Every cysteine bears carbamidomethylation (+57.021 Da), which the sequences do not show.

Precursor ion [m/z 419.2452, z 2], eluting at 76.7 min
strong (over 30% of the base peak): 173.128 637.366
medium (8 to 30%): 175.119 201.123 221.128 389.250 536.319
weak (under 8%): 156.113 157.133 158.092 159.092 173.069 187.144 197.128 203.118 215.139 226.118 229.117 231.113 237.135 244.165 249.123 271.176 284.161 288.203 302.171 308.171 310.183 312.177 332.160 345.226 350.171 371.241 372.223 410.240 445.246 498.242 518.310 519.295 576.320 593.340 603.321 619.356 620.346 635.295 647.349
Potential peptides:
1. SITFTIR: very high
Modified residues: none
Cleavages seen: 5 of 6
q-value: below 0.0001
Marked peaks:
158.092  y1-NH3
173.128  a2
175.119  y1
187.144  int(IT-CO)
197.128  int(IT-H2O)
201.123  b2
215.139  int(IT)
221.128  int(TF-CO)
231.113  int(TF-H2O)
249.123  int(TF)
271.176  y2-NH3
284.161  b3-H2O
288.203  y2
302.171  b3
310.183  y5-H2O++
332.160  int(TFT-H2O)
350.171  int(TFT)
371.241  y3-H2O
372.223  y3-NH3
389.250  y3
410.240  prec-H2O++
518.310  y4-H2O
519.295  y4-NH3
536.319  y4
619.356  y5-H2O
620.346  y5-NH3
637.366  y5

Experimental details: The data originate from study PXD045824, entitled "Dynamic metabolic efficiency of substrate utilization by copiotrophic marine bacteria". The study covers Alteromonas macleodii and Ruegeria pomeroyi DSS-3. Sample details: strain: DSS-3; material: cells; medium: glucose + acetate. Enzyme: trypsin. Acquisition instrument: Orbitrap Fusion.